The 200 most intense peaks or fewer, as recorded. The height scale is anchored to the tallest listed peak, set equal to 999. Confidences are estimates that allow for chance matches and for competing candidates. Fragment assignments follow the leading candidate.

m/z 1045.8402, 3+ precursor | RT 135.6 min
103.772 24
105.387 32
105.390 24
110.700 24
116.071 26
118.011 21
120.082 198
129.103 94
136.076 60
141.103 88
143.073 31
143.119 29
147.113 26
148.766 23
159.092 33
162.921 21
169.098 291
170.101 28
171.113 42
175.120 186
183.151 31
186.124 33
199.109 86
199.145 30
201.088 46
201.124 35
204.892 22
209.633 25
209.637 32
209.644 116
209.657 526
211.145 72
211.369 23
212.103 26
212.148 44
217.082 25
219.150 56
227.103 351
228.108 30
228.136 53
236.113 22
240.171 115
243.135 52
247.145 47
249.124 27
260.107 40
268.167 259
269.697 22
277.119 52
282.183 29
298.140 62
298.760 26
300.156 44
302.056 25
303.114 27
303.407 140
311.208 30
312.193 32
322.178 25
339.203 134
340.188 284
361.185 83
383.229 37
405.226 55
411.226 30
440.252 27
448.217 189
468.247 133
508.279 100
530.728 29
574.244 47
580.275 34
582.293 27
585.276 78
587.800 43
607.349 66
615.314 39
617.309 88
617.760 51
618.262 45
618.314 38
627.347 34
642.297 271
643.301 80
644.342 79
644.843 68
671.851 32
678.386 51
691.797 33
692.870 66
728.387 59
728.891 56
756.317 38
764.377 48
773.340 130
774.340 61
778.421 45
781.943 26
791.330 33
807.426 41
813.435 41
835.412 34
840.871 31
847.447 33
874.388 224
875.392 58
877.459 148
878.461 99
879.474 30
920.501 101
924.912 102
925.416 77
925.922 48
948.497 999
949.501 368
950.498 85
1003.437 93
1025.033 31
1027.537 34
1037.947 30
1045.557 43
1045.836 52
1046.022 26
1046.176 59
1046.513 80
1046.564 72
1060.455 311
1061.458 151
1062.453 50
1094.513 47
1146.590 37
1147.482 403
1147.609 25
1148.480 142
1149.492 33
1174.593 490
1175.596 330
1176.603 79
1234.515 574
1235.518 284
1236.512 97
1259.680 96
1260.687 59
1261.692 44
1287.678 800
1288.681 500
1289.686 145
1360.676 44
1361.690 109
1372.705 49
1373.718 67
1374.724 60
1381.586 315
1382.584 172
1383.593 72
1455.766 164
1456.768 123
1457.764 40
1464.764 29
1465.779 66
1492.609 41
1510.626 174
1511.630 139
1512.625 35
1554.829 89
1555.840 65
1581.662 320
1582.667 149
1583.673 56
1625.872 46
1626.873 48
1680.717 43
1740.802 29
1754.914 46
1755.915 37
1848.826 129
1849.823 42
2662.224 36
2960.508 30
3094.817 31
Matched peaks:
175.120: y1 +R
361.185: y3 +AD
448.217: y4 +S
585.276: y5 +H
642.297: y6 +G
773.340: y7 +M
874.388: y8 +T
1003.437: y9 +E
1060.455: y10 +G
530.728: y10++
1147.482: y11 +S
574.244: y11++
1234.515: y12 +S
617.760: y12++
1381.586: y13 +F
1510.626: y14 +E
1581.662: y15 +A
791.330: y15++
840.871: y16++ +V
1848.826: y18 +PA
924.912: y18++
1094.513: y21++ +PEL
249.124: b2 +TF
405.226: b3 +R
617.309: b5 +PD
764.377: b6 +F
877.459: b7 +L
948.497: b8 +A
1174.593: b10 +PE
587.800: b10++
1287.678: b11 +L
644.342: b11++
692.870: b12++ +P
1455.766: b13 +A
728.387: b13++
1554.829: b14 +V
1625.872: b15 +A
813.435: b15++
1754.914: b16 +E
756.317: y7-NH3
1492.609: y14-H2O
1027.537: b9-H2O
920.501: a8
1146.590: a10
1259.680: a11
1045.836: precursor+++
141.103: int AP-CO
143.119: int AV-CO
169.098: int AP
171.113: int AV
183.151: int LP-CO
199.109: int PE-CO
201.088: int AE
211.145: int LP
227.103: int PE
243.135: int EL
268.167: int PAV
277.119: int EF
282.183: int LAP
298.140: int APE
300.156: int VAE
322.178: int PEL-H2O
339.203: int PAVA
340.188: int PEL
411.226: int LAPE
468.247: int PAVAE
508.279: int PELPA
607.349: int PELPAV
615.314: int PAVAEF
120.082: immonium F
170.101: int AP 13C
228.108: int PE 13C
618.262: y12++ 13C
618.314: b5 13C
643.301: y6 13C
644.843: b11++ 13C
728.891: b13++ 13C
774.340: y7 13C
875.392: y8 13C
878.461: b7 13C
925.416: y18++ 13C
925.922: y18++ 13C2
949.501: b8 13C
950.498: b8 13C2
1046.176: precursor+++ 13C
1046.513: precursor+++ 13C2
1061.458: y10 13C
1062.453: y10 13C2
1148.480: y11 13C
1149.492: y11 13C2
1175.596: b10 13C
1176.603: b10 13C2
1235.518: y12 13C
1236.512: y12 13C2
1260.687: a11 13C
1261.692: a11 13C2
1288.681: b11 13C
1289.686: b11 13C2
1382.584: y13 13C
1383.593: y13 13C2
1456.768: b13 13C
1457.764: b13 13C2
1511.630: y14 13C
1512.625: y14 13C2
1555.840: b14 13C
1582.667: y15 13C
1583.673: y15 13C2
1626.873: b15 13C
1755.915: b16 13C
1849.823: y18 13C
Likeliest peptide: TFRPDFLAPELPAVAEFSSGETMGHSADR (prob. 0.99)
Modified residues: none; Monoisotopic mass: 3134.4767 Da; Error: +7.0 ppm; Bond coverage: 24 of 28; Protein match: acetyl-CoA C-acyltransferase (Mtpbeta, O77466); Protein's organism: Drosophila melanogaster; Termini: one end was not made by the enzyme

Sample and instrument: In terms of species, the sample is from Drosophila melanogaster. Proteolysis was carried out with trypsin. The spectra were recorded with HCD fragmentation.